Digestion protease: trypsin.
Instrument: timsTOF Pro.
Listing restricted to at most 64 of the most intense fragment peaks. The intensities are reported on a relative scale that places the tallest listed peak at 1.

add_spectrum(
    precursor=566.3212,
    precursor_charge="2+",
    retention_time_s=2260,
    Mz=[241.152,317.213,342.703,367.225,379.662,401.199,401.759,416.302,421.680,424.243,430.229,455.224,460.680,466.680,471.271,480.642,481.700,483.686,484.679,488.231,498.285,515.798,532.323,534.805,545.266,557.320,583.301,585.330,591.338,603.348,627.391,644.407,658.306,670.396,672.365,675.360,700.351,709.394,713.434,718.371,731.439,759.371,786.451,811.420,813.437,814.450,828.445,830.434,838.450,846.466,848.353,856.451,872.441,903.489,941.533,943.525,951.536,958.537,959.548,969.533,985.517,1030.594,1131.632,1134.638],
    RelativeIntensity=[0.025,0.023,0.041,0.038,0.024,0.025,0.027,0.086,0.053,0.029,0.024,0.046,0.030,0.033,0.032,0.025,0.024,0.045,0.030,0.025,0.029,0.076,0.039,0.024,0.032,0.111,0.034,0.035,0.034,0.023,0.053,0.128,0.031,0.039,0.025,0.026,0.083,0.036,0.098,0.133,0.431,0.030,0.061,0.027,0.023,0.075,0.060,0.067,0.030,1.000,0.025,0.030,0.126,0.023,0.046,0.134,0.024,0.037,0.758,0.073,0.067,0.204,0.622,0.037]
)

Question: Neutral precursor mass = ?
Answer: 1130.628 Da; that is (m/z − 1.00728) times 2.

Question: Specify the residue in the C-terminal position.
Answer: Lysine, symbol K.

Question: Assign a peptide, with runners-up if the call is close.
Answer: TALDSLDRIK (prob. 99%)

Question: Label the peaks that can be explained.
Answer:
m/z 846.47: y7
m/z 959.55: y8
m/z 1131.63: parent
m/z 731.44: y6
m/z 1030.59: y9
m/z 644.41: y5
m/z 872.44: b8
m/z 557.32: parent-H2O^2+
m/z 713.43: y6-H2O
m/z 416.30: y3
m/z 515.80: y9^2+
m/z 985.52: b9
m/z 828.45: y7-H2O
m/z 627.39: y5-NH3
m/z 941.53: y8-H2O
m/z 583.30: b6-H2O
m/z 471.27: y8-H2O^2+
m/z 488.23: b5
m/z 401.20: b4